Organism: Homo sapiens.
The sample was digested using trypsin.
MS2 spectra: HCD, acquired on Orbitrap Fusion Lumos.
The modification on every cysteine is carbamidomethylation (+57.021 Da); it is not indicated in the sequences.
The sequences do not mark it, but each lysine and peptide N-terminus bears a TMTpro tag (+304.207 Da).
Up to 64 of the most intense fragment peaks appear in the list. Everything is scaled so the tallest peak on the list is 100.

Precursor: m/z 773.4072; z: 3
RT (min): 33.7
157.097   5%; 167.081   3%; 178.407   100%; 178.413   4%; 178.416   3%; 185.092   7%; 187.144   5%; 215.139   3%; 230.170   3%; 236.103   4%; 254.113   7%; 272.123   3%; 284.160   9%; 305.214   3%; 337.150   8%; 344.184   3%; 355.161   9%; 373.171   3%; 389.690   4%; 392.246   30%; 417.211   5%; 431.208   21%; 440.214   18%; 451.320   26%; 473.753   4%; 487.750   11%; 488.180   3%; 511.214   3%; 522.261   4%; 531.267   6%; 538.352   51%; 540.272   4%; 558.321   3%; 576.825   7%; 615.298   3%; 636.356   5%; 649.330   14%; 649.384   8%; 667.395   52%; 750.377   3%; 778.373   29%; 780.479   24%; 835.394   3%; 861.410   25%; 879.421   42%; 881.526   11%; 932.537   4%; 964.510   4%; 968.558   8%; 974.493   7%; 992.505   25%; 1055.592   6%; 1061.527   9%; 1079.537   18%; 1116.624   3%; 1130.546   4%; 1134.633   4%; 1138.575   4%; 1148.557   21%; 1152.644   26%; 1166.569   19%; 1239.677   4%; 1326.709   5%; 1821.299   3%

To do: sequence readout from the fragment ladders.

Precursor (3+) at m/z 773.4072: neutral mass 2317.200 Da.

y fragments, read from the C-terminus, starting with one water and one proton (19.018):
y1 451.320: +432.302 = K(+304.21)
y2 538.352: +87.032 = S
y3 667.395: +129.043 = E
y4 780.479: +113.084 = L/I
y5 881.526: +101.047 = T
y6 968.558: +87.032 = S
y7 1055.592: +87.034 = S
y8 1152.644: +97.052 = P
y9 1239.677: +87.033 = S
y10 1326.709: +87.032 = S
From the final y ion to the full peptide (MH+): 991.50 = residues left unassigned

For the b series, read from the N-terminus and start from a proton (1.007):
b1 392.246: +391.239 = S with the terminal +304.21
b3 649.330: +257.084 = perhaps C(+57.02) + P, or E + Q (order unknown)
b4 778.373: +129.043 = E
b5 879.421: +101.048 = T
b6 992.505: +113.084 = L/I
b7 1079.537: +87.032 = S
b8 1166.569: +87.032 = S

Partial sequence: S{257.084}ETLSSPSSTLESK. Mass does not tell L from I, so L stands for either.

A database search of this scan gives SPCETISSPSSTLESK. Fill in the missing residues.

PC(+57.02) weighs 257.083, for the gap of 257.084.
The peptide's calculated mass is 2317.197 Da.

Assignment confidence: 0.99
Interpreted peaks:
157.097: int(SP-28)
167.081: int(SP-18)
185.092: int(SP)
187.144: int(TI-28)
215.139: int(TI)
254.113: int(SSP-18)
272.123: int(SSP)
305.214: whole tag
344.184: int(ETI)
373.171: int(PSST)
392.246: b1
451.320: y1
488.180: int(PCET)
538.352: y2
576.825: y8(2+)
615.298: int(PSSTLE)
649.330: b3
649.384: y3-18
667.395: y3
750.377: a4
778.373: b4
780.479: y4
861.410: b5-18
879.421: b5
881.526: y5
964.510: a6
968.558: y6
974.493: b6-18
992.505: b6
1055.592: y7
1061.527: b7-18
1079.537: b7
1134.633: y8-18
1138.575: a8
1148.557: b8-18
1152.644: y8
1166.569: b8
1239.677: y9
1326.709: y10